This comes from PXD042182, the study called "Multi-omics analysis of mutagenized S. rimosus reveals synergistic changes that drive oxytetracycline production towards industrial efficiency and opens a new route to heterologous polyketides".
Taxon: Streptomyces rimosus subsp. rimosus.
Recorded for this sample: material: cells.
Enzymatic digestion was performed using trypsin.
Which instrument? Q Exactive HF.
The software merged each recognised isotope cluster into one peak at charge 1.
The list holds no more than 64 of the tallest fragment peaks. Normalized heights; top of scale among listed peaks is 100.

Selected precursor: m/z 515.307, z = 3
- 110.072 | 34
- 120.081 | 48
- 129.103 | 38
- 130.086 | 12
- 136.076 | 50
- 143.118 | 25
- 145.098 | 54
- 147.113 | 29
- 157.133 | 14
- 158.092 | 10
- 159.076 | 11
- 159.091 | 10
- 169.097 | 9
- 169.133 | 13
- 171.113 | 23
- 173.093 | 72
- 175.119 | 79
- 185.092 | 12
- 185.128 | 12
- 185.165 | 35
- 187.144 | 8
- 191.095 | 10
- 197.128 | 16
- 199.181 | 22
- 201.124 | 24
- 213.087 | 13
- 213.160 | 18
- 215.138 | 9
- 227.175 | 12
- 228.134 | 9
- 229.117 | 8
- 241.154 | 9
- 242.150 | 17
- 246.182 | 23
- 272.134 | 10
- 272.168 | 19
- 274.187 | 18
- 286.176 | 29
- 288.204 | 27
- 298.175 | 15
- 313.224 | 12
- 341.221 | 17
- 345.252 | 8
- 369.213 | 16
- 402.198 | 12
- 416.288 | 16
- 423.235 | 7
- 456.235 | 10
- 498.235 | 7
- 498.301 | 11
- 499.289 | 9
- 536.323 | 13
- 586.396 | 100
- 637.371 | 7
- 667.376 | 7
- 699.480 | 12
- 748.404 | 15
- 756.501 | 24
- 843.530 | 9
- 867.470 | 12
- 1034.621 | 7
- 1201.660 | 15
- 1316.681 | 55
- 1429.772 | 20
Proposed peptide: TALVTGGTSGIGLAVVK, very high
Molecular formula: C68H122N18O22; Calculated mass: 1542.8981 Da; Bond coverage: 10 of 16; Taxon: Streptomyces rimosus
What each peak is: 129.103 (y1-H2O) | 130.086 (y1-NH3) | 145.098 (a2) | 147.113 (y1) | 173.093 (b2) | 228.134 (int. GIG) | 242.150 (int. GLA) | 246.182 (y2) | 286.176 (b3) | 341.221 (int. GIGL) | 345.252 (y3) | 416.288 (y4) | 586.396 (y6) | 699.480 (y7) | 756.501 (y8) | 843.530 (y9)